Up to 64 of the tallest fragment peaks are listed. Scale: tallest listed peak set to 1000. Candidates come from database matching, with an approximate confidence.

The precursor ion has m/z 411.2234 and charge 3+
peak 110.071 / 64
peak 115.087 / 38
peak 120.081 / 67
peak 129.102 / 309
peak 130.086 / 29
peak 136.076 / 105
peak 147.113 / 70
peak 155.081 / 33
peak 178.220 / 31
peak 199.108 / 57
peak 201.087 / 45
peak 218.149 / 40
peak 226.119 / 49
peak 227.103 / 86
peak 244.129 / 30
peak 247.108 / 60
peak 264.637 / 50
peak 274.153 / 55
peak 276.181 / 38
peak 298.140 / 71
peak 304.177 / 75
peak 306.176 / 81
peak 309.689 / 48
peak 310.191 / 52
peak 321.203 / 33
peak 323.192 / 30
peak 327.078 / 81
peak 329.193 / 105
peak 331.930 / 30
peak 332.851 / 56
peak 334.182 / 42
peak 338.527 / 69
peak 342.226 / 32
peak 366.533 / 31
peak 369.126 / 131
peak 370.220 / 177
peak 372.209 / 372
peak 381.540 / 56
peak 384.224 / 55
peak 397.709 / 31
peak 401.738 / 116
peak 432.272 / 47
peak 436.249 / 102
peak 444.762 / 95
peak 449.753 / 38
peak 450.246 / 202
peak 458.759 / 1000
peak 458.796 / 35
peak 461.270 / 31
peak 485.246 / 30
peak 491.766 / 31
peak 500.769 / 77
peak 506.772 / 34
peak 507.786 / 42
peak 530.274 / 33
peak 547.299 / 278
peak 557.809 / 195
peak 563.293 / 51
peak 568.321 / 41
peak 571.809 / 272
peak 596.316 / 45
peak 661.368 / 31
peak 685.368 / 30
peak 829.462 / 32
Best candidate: RFKDVRNPEA
P(correct): 99%
Formula: C53H86N18O16
Monoisotopic mass: 1230.6469 Da
Error: +1.2 ppm
Share of listed intensity explained: 49%
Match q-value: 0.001
Protein: CUE domain-containing protein 2 (CUEDC2, Q9H467)
Peaks accounted for:
peak 110.071 / 64 <none>
peak 115.087 / 38 <none>
peak 120.081 / 67 <immonium F>
peak 129.102 / 309 <none>
peak 130.086 / 29 <none>
peak 136.076 / 105 <none>
peak 147.113 / 70 <none>
peak 155.081 / 33 <none>
peak 178.220 / 31 <none>
peak 199.108 / 57 <internal-PE-CO>
peak 201.087 / 45 <y2-H2O>
peak 218.149 / 40 <none>
peak 226.119 / 49 <none>
peak 227.103 / 86 <internal-PE>
peak 244.129 / 30 <internal-KD>
peak 247.108 / 60 <none>
peak 264.637 / 50 <none>
peak 274.153 / 55 <b4^2>
peak 276.181 / 38 <a2>
peak 298.140 / 71 <y3-H2O>
peak 304.177 / 75 <b2>
peak 306.176 / 81 <none>
peak 309.689 / 48 <none>
peak 310.191 / 52 <none>
peak 321.203 / 33 <none>
peak 323.192 / 30 <none>
peak 327.078 / 81 <none>
peak 329.193 / 105 <none>
peak 331.930 / 30 <none>
peak 332.851 / 56 <none>
peak 334.182 / 42 <y6-H2O^2>
peak 338.527 / 69 <none>
peak 342.226 / 32 <none>
peak 366.533 / 31 <none>
peak 369.126 / 131 <none>
peak 370.220 / 177 <internal-VRN>
peak 372.209 / 372 <none>
peak 381.540 / 56 <none>
peak 384.224 / 55 <none>
peak 397.709 / 31 <none>
peak 401.738 / 116 <b6^2>
peak 432.272 / 47 <b3>
peak 436.249 / 102 <none>
peak 444.762 / 95 <none>
peak 449.753 / 38 <b7-H2O^2>
peak 450.246 / 202 <b7-NH3^2>
peak 458.759 / 1000 <b7^2>
peak 458.796 / 35 <none>
peak 461.270 / 31 <none>
peak 485.246 / 30 <internal-DVRN>
peak 491.766 / 31 <none>
peak 500.769 / 77 <none>
peak 506.772 / 34 <none>
peak 507.786 / 42 <none>
peak 530.274 / 33 <b4-NH3>
peak 547.299 / 278 <b4>
peak 557.809 / 195 <none>
peak 563.293 / 51 <b9-NH3^2>
peak 568.321 / 41 <none>
peak 571.809 / 272 <b9^2>
peak 596.316 / 45 <none>
peak 661.368 / 31 <none>
peak 685.368 / 30 <y6>
peak 829.462 / 32 <none>

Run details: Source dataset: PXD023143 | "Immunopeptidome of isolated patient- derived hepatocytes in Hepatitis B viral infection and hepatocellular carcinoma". Derived from Homo sapiens. Sample conditions: extract: HLA-I bound peptides (immunoprecipitation). Digestion enzyme: none used. The peptide ions were fragmented by HCD; the mass spectrometer was Orbitrap Fusion Lumos.